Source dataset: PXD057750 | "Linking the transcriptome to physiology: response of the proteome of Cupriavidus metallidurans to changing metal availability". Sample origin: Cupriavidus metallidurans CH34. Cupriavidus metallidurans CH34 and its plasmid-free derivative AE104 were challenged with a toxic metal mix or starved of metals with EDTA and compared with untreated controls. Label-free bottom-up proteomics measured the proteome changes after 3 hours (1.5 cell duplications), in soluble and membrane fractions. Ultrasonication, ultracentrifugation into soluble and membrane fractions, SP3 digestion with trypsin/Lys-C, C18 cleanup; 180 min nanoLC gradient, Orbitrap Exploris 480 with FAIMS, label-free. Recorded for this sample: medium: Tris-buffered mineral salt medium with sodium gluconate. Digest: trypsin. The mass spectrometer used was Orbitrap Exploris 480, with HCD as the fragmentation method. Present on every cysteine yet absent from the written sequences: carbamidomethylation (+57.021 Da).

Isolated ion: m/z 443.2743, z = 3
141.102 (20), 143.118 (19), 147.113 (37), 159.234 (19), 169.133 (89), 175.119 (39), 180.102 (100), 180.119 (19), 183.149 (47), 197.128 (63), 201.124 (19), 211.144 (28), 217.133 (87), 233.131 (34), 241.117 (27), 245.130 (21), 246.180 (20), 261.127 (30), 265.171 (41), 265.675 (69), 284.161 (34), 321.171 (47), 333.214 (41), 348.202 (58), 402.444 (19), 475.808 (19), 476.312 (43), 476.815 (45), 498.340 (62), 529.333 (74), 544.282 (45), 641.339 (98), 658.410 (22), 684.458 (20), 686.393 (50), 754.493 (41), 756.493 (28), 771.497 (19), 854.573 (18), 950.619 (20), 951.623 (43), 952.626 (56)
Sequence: PLHPLAGLPVSVK, 99%
Chemical formula: C63H106N16O15; Monoisotopic mass: 1326.8024 Da; Mass error: -1.0 ppm; Cleavages seen: 7 of 12; Source protein: Amidase (Rmet_1873, Q1LM74); Observed mass: 1326.801 Da
Ions assigned:
147.113	y1 +K
246.180	y2 +V
333.214	y3 +S
529.333	y5 +PV
265.171	y5^2
211.144	b2 +PL
348.202	b3 +H
686.393	b7
183.149	a2
284.161	internal-PVS